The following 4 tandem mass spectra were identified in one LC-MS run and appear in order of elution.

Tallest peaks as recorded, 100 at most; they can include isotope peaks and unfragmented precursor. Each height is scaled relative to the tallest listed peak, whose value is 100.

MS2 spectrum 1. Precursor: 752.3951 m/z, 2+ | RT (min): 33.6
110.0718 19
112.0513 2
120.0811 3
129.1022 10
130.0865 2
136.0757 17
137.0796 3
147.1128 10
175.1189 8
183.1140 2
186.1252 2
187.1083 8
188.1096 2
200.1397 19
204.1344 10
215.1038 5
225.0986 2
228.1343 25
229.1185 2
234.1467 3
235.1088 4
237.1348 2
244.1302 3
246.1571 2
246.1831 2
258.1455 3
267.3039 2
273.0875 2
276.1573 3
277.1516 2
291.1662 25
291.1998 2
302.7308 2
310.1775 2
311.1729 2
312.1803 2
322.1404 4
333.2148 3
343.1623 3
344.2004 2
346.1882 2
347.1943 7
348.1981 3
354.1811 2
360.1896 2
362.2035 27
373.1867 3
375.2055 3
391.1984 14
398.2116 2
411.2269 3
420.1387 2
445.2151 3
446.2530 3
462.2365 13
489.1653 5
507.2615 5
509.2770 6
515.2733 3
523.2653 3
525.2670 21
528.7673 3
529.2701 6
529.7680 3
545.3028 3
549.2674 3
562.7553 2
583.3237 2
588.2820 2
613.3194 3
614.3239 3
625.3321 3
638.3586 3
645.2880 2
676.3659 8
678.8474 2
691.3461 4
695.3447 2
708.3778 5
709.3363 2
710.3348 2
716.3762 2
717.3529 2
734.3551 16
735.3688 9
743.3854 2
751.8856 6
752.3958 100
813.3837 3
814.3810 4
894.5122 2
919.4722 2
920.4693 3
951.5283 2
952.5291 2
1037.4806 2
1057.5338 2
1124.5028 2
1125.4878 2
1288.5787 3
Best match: IDNAHGTPIHVAEK selected as M+2, probability 90%
Peak assignments:
m/z 147.1128: y1 +K
m/z 276.1573: y2 +E
m/z 347.1943: y3 +A
m/z 446.2530: y4 +V
m/z 583.3237: y5 +H
m/z 894.5122: y8 +TPI
m/z 951.5283: y9 +G
m/z 229.1185: b2 +ID
m/z 343.1623: b3 +N
m/z 709.3363: b7
m/z 919.4722: b9 +PI
m/z 528.7673: b10²⁺ +H
m/z 129.1022: y1-H2O
m/z 130.0865: y1-NH3
m/z 258.1455: y2-H2O
m/z 110.0718: H immonium
m/z 348.1981: y3 M+1
m/z 529.2701: b10²⁺ M+1
m/z 529.7680: b10²⁺ M+2
m/z 710.3348: b7 M+1
m/z 920.4693: b9 M+1
m/z 952.5291: y9 M+1

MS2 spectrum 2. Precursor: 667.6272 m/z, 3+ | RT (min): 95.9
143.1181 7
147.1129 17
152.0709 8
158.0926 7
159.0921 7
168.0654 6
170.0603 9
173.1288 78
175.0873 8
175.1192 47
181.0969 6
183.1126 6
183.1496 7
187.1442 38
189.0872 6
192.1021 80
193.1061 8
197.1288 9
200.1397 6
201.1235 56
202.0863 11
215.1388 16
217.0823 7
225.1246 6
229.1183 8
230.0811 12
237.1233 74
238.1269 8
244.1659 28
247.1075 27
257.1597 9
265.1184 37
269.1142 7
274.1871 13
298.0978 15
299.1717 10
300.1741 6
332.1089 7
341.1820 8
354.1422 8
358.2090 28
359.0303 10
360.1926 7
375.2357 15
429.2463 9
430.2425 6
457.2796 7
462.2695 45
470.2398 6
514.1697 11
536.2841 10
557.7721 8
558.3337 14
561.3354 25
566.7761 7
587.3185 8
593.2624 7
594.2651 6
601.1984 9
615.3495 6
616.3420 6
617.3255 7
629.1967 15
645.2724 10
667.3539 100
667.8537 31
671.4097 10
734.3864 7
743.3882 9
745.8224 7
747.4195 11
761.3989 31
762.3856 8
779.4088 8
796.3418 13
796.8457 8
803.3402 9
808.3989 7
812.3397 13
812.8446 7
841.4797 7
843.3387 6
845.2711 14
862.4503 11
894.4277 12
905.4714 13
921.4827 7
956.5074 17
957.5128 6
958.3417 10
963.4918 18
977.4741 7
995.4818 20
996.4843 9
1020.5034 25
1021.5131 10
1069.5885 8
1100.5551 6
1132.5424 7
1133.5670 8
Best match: YTITDDC(cam)HTDW(diox)VSTVR, probability 85%
Peak assignments:
m/z 175.1192: y1 +R
m/z 274.1871: y2 +V
m/z 375.2357: y3 +T
m/z 462.2695: y4 +S
m/z 561.3354: y5 +V
m/z 779.4088: y6 +W(diox)
m/z 894.4277: y7 +D
m/z 995.4818: y8 +T
m/z 1132.5424: y9 +H
m/z 566.7761: y9²⁺
m/z 812.3397: y13²⁺
m/z 265.1184: b2 +YT
m/z 158.0926: y1-NH3
m/z 257.1597: y2-NH3
m/z 358.2090: y3-NH3
m/z 761.3989: y6-H2O
m/z 762.3856: y6-NH3
m/z 977.4741: y8-H2O
m/z 557.7721: y9-H2O²⁺
m/z 803.3402: y13-H2O²⁺
m/z 247.1075: b2-H2O
m/z 360.1926: b3-H2O
m/z 237.1233: a2
m/z 332.1089: TDD internal
m/z 354.1422: HTD internal
m/z 514.1697: DC(cam)HT internal
m/z 159.0921: W immonium
m/z 238.1269: a2 M+1
m/z 812.8446: y13²⁺ M+1
m/z 996.4843: y8 M+1

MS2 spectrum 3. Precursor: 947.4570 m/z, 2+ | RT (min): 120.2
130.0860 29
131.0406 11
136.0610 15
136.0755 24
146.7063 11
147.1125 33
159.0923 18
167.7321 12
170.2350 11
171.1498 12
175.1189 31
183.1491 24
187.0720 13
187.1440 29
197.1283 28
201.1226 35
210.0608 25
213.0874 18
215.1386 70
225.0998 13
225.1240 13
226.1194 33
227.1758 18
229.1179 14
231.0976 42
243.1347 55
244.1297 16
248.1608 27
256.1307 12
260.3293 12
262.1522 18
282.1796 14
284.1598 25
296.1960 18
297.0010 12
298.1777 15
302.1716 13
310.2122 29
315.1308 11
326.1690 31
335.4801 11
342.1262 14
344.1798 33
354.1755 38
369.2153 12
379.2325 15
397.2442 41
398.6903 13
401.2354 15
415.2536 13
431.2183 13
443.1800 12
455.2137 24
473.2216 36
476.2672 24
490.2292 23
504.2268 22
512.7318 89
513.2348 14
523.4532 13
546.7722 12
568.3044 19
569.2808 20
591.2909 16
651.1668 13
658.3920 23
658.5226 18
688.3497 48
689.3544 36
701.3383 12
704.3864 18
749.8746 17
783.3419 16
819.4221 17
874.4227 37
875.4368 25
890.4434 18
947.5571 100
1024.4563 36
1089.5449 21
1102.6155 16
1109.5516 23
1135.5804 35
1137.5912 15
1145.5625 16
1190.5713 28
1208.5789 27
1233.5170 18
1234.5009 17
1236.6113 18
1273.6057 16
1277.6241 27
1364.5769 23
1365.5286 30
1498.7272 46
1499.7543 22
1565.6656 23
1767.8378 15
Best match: LTISIMDEDGEPTDEVK selected as M+2, probability 90%
Peak assignments:
m/z 147.1125: y1 +K
m/z 591.2909: y5
m/z 688.3497: y6 +P
m/z 874.4227: y8 +GE
m/z 1233.5170: y11 +DED
m/z 1364.5769: y12 +M
m/z 215.1386: b2 +LT
m/z 415.2536: b4 +IS
m/z 130.0860: y1-NH3
m/z 473.2216: y4-NH3
m/z 197.1283: b2-H2O
m/z 310.2122: b3-H2O
m/z 397.2442: b4-H2O
m/z 187.1440: a2
m/z 284.1598: TIS-H2O internal
m/z 302.1716: TIS internal
m/z 443.1800: EPTD internal
m/z 689.3544: y6 M+1

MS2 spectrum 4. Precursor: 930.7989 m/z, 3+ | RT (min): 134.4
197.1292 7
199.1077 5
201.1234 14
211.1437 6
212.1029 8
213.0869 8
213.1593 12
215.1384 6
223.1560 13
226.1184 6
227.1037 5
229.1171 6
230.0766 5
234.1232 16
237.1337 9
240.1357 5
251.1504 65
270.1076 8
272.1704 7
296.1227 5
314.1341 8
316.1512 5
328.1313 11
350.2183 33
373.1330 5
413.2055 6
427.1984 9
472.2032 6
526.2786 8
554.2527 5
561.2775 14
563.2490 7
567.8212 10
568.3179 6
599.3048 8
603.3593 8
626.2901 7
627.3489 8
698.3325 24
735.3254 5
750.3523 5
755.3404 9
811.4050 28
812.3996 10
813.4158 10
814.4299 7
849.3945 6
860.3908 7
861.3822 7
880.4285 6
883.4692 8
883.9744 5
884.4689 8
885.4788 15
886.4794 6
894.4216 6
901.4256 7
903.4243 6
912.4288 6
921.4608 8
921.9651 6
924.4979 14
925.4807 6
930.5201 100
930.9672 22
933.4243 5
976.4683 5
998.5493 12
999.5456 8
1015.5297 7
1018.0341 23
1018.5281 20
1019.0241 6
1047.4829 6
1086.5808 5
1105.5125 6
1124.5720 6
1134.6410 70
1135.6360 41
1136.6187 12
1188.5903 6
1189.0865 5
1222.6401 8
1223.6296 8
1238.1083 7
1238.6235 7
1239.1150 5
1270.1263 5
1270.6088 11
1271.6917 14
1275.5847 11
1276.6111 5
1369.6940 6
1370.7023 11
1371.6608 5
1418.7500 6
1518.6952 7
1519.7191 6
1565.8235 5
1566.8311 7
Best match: IHVEM(ox)EPGDTVFFHPILIHGSGANR selected as M+1, probability 99%
Peak assignments:
m/z 561.2775: y6
m/z 698.3325: y7 +H
m/z 811.4050: y8 +I
m/z 924.4979: y9 +L
m/z 1134.6410: y11 +PI
m/z 567.8212: y11²⁺
m/z 1271.6917: y12 +H
m/z 1418.7500: y13 +F
m/z 1565.8235: y14 +F
m/z 883.4692: y16²⁺ +TV
m/z 1018.0341: y19²⁺ +PGD
m/z 1270.1263: y23²⁺
m/z 251.1504: b2 +IH
m/z 350.2183: b3 +V
m/z 240.1357: b4²⁺ +E
m/z 626.2901: b5 +M(ox)
m/z 755.3404: b6 +E
m/z 563.2490: b10²⁺
m/z 1518.6952: b13 +VFF
m/z 627.3489: y12-H2O²⁺
m/z 554.2527: b10-H2O²⁺
m/z 223.1560: a2
m/z 199.1077: EP-CO internal
m/z 201.1234: TV internal
m/z 211.1437: PI internal
m/z 227.1037: EP internal
m/z 229.1171: VE internal
m/z 237.1337: HV internal
m/z 270.1076: PGD internal
m/z 316.1512: DTV internal
m/z 568.3179: y11²⁺ M+1
m/z 883.9744: y16²⁺ M+1
m/z 884.4689: y16²⁺ M+2
m/z 1018.5281: y19²⁺ M+1
m/z 1019.0241: y19²⁺ M+2
m/z 1135.6360: y11 M+1
m/z 1566.8311: y14 M+1

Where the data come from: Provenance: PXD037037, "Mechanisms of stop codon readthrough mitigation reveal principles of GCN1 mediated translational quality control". The study covers Caenorhabditis elegans and Homo sapiens. Proteolysis: trypsin. Instrument: Q Exactive HF (fragmentation by HCD).